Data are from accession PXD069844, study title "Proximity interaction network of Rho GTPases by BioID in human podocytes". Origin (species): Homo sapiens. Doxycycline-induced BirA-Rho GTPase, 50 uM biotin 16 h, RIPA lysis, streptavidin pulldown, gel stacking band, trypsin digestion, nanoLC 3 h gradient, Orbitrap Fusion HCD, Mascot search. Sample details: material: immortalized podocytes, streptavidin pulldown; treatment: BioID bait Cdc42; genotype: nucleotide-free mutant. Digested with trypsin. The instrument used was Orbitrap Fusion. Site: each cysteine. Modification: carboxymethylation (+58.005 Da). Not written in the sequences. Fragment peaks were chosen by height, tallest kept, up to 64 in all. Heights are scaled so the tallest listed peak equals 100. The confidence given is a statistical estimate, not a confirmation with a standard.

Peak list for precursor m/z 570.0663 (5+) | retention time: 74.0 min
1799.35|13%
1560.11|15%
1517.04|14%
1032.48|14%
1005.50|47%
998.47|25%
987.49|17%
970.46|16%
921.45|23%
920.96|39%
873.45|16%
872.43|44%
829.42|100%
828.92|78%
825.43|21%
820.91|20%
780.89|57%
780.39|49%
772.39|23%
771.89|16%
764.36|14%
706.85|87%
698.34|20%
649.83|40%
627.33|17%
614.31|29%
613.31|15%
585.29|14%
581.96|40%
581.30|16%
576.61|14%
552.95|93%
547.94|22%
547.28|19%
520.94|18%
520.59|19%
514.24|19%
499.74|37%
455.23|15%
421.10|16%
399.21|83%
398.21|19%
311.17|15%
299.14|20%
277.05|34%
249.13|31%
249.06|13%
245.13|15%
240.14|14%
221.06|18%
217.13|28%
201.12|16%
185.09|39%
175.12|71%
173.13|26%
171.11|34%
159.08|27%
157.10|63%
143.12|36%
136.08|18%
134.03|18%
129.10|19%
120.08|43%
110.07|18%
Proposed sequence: VASASAGSCDVPSPFNHRPGSHLDSHR
Confidence: very strong, 99%
PTMs: only the fixed ones | Formula: C118H180N40O41S | Mass error: +0.0 ppm | Bonds covered: 14 of 26 | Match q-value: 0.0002 | Taxon: Homo sapiens
Peak labels:
mz,ion
175.12,y1
399.21,y3
514.24,y4
627.33,y5
1005.50,y9
581.30,y10 2+
649.83,y11 2+
706.85,y12 2+
780.39,y13 2+
520.59,y13 3+
828.92,y14 2+
552.95,y14 3+
872.43,y15 2+
581.96,y15 3+
920.96,y16 2+
614.31,y16 3+
171.11,b2
998.47,b20 2+
987.49,y9-H2O
698.34,y12-NH3 2+
771.89,y13-NH3 2+
240.14,b3-H2O
311.17,b4-H2O
398.21,b5-H2O
613.31,b8-H2O
143.12,a2
157.10,internal PS-CO
159.08,internal AS
185.09,internal PS
217.13,internal PF-CO
245.13,internal PF
249.06,internal SC
277.05,internal CD
421.10,internal GSCD
110.07,immonium H
120.08,immonium F
772.39,y13-NH3 2+ iso1
780.89,y13 2+ iso1
829.42,y14 2+ iso1